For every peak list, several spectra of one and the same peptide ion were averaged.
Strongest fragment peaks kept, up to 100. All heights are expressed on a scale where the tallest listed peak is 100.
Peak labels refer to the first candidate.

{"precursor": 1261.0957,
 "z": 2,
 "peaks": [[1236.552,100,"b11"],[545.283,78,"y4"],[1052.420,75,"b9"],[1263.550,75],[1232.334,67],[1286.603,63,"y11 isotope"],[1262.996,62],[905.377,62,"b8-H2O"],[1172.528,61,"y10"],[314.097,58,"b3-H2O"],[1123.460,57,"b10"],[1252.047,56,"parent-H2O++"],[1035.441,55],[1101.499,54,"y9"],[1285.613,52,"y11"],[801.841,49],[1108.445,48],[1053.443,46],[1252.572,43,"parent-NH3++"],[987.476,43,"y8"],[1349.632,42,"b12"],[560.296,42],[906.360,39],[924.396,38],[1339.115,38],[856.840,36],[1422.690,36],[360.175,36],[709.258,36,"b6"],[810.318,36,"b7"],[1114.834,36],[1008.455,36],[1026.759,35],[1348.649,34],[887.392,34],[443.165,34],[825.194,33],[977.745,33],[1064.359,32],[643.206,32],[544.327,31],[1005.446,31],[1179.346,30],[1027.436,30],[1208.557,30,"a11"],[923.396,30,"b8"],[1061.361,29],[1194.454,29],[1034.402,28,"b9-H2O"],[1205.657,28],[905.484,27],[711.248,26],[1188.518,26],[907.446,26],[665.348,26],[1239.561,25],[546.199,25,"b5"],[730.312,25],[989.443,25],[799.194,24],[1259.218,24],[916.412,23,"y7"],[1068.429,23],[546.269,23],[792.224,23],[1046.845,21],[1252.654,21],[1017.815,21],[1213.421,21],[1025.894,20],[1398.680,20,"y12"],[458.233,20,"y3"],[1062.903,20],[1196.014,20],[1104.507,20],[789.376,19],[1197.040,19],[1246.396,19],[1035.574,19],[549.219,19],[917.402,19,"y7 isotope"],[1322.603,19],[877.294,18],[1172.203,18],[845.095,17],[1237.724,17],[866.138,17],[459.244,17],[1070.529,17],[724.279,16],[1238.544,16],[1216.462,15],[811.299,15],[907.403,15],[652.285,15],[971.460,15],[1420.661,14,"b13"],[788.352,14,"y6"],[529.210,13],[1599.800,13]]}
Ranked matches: {"DSEVDYTIEAILANAQNESPWR": "99%"}
PTMs: none
Calculated mass: 2520.1769 Da
Explained intensity: 36%
Cleavages seen: 14 of 21
Order not fixed by the main ion series: D1-D5, N17-E18, P20-R22

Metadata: The sample was obtained from Zea mays. Peptide fragmentation: CID.